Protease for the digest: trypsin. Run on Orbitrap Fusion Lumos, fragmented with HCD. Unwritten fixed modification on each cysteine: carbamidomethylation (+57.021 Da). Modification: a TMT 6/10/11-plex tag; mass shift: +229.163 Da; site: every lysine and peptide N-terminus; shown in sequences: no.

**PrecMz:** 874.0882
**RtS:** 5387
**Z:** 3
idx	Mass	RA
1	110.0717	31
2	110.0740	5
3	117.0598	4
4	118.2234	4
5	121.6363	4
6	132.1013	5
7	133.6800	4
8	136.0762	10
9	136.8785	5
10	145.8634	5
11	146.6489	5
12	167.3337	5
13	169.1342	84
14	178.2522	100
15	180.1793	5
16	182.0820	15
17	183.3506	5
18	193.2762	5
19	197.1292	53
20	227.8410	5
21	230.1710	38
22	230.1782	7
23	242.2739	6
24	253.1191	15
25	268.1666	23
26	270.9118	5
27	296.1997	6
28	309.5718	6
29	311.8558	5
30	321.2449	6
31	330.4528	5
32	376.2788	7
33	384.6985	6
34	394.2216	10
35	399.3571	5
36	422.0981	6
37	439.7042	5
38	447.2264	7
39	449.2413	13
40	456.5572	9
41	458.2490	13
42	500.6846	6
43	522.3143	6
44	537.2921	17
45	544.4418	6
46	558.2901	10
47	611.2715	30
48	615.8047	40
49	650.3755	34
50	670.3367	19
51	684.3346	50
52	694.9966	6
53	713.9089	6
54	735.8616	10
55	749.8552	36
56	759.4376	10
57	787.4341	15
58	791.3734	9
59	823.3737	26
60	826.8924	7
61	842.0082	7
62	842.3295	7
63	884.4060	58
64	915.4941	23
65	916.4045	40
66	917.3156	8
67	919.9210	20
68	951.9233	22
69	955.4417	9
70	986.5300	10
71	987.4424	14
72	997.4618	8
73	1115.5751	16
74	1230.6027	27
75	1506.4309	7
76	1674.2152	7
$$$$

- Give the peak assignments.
  110.0717	imm H
136.0762	imm Y
169.1342	internal VP-28
182.0820	y1
197.1292	internal VP
230.1710	tag ion
253.1191	y2
268.1666	internal PVA
296.1997	internal VVP
394.2216	b5^2
449.2413	y4
458.2490	b6^2
537.2921	b3
558.2901	b8^2
615.8047	b9^2
650.3755	b4
684.3346	b10^2
749.8552	b11^2
759.4376	a5
787.4341	b5
823.3737	b12^2
915.4941	b6
916.4045	b14^2
951.9233	b15^2
986.5300	b7
987.4424	b16^2
1115.5751	b8
1230.6027	b9

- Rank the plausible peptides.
  SGYLHQAEDHMM(+15.99)ADAAVVPVAY 95%

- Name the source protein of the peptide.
  Extracellular solute-binding protein family 5 (Dhaf_3016, B8FZX8), residues 493 to 514.

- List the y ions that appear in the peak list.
  y1, y2 and y4.